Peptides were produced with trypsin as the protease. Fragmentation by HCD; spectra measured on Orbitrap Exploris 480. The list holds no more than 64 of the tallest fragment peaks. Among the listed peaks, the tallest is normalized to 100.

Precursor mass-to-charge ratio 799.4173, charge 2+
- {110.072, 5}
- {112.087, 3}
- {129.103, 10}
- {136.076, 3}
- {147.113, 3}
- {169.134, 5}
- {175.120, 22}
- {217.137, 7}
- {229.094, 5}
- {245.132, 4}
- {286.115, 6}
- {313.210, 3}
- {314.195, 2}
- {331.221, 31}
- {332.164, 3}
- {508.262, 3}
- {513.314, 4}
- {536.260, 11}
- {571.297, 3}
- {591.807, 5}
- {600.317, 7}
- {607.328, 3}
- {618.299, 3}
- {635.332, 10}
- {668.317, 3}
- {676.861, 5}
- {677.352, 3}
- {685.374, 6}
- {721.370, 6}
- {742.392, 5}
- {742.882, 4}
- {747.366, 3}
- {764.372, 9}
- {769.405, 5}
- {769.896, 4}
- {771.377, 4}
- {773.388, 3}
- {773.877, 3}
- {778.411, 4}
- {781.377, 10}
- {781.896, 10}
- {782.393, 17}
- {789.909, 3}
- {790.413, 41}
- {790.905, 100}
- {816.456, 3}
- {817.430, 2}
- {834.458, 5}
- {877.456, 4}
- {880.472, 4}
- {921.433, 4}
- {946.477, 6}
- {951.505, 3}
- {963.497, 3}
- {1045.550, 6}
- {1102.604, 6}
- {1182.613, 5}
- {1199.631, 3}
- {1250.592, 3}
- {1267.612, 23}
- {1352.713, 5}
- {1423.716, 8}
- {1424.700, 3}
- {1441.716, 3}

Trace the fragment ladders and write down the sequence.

The precursor, m/z 799.4173 with charge state 2+, has neutral mass 1596.820 Da.

y series, C-terminal residue first, counted from water plus a proton (19.018):
y1 175.120: +156.102 = R
y2 331.221: +156.101 = R
y 721.370: +390.149 = an open gap
y 834.458: +113.088 = L/I
y 963.497: +129.039 = E
y 1199.631: +236.134 = tentatively H + V, order unknown
From the final y ion to the whole peptide (MH+): 398.20 = an open gap

b ions: N-terminus first, starting mass one proton (1.007):
b2 229.094: +228.087 = tentatively M + P, or N + N, order unknown
b3 286.115: +57.021 = G
b5 536.260: +250.145 = tentatively H + L/I, order unknown
b6 635.332: +99.072 = V
b7 764.372: +129.040 = E
b8 877.456: +113.084 = L/I
b 1267.612: +390.156 = an open gap
b 1423.716: +156.104 = R
Interval from the last b ion to the full peptide (MH+ less H2O): 156.10 = R

The complement of y 1199.631 lies 113.09 from b 286.115: L/I
The complement of y 1199.631 lies 137.06 from b 536.260: H

Sequence with mass gaps: <gap 228.087>GLHVEL<gap 390.156>RR. Any L could be I.

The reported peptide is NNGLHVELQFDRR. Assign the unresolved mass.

NN weighs 228.086, for the gap of 228.087.
QFD weighs 390.154, for the gap of 390.156.
Total: 1596.812 Da calculated, 1596.820 Da from the precursor.

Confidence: secure, 99%
Peak annotations:
H immonium 110.072
R-NH3 immonium 112.087
y1 175.120
b2 229.094
b3 286.115
y2-H2O 313.210
y2-NH3 314.195
y2 331.221
a5 508.262
b5 536.260
y9-NH3 2+ 591.807
y9 2+ 600.317
b6-NH3 618.299
b6 635.332
y11-NH3 2+ 676.861
y11 2+ 685.374
y5 721.370
y12 2+ 742.392
b7 764.372
precursor-H2O 2+ 790.413
precursor-NH3 2+ 790.905
y6-H2O 816.456
y6-NH3 817.430
y6 834.458
b8 877.456
y7-NH3 946.477
y7 963.497
y8-NH3 1045.550
y9-NH3 1182.613
y9 1199.631
b11-NH3 1250.592
b11 1267.612
y11-NH3 1352.713
b12 1423.716